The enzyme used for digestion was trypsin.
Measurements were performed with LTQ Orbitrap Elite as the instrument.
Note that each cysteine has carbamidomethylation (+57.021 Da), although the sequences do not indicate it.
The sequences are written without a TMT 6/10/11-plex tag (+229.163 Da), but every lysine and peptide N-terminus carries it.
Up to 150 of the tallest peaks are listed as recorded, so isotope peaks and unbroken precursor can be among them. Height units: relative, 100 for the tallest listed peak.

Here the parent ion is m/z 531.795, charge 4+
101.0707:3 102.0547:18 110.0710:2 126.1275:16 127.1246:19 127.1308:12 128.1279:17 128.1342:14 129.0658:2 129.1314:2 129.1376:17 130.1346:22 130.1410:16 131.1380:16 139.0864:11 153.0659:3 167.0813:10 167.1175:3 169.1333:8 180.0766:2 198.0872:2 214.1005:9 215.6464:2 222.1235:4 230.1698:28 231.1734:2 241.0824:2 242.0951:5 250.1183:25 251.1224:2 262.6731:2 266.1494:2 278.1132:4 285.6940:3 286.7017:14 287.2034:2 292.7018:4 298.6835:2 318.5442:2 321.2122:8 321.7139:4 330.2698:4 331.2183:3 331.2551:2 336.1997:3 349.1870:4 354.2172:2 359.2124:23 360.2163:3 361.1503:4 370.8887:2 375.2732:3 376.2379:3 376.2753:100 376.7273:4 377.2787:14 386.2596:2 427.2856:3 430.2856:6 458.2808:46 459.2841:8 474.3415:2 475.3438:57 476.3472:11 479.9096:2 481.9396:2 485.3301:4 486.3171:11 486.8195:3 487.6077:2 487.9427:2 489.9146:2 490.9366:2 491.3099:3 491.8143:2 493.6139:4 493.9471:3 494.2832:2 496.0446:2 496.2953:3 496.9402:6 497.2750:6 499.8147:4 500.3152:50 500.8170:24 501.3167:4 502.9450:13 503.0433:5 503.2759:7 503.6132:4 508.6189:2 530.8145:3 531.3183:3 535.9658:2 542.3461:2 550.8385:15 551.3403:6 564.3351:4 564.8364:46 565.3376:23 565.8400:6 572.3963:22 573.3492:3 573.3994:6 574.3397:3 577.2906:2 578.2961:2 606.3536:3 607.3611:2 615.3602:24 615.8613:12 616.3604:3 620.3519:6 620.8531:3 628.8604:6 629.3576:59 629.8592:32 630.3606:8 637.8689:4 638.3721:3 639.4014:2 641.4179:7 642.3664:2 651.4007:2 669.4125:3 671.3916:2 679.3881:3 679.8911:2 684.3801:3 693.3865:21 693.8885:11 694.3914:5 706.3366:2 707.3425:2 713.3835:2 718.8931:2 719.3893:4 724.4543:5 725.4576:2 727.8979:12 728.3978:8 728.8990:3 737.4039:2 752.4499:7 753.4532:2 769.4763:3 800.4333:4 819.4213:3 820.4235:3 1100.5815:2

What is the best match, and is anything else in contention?
EVPSKEEQS[Phospho]PVK (confidence 99%)

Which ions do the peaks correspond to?
immonium Q 101.07; immonium E 102.05; tag reporter 126.13; tag reporter 127.12; tag reporter 127.13; tag reporter 128.13; tag reporter 128.13; tag reporter 129.13; tag reporter 129.14; tag reporter 130.13; tag reporter 130.14; tag reporter 131.14; cleaved tag 230.17; cleaved tag+i 231.17; y(3)(2+) 286.70; y(3)(2+)+i 287.20; y(4)-98(2+) 321.21; y(4)-98(2+)+i 321.71; a(1) 331.22; b(1) 359.21; b(1)+i 360.22; y(1) 376.28; y(1)+i 377.28; a(2) 430.29; b(2) 458.28; b(2)+i 459.28; y(2) 475.34; y(2)+i 476.35; b(5)-18(2+) 491.31; b(5)-18(2+)+i 491.81; b(5)(2+) 500.32; b(5)(2+)+i 500.82; b(5)(2+)+2i 501.32; PSK internal 542.35; b(6)(2+) 564.84; b(6)(2+)+i 565.34; b(6)(2+)+2i 565.84; y(3) 572.40; y(3)+i 573.40; SKE internal 574.34; b(7)-18(2+) 620.35; b(7)-18(2+)+i 620.85; b(7)(2+) 629.36; b(7)(2+)+i 629.86; b(7)(2+)+2i 630.36; y(4)-98 641.42; b(4) 642.37; PSKE internal 671.39; b(8)-18(2+) 684.38; b(8)(2+) 693.39; b(8)(2+)+i 693.89; b(8)(2+)+2i 694.39; b(9)-98(2+) 727.90; b(9)-98(2+)+i 728.40; b(9)-98(2+)+2i 728.90; y(5)-98 769.48; PSKEE internal 800.43

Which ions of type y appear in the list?
y1, y2 and y3.

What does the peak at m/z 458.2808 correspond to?
m/z 458.2808 is b(2): the first 2 residues (EV), charge 1+.

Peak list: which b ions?
b1, b2, b4, b5, b6, b7 and b8.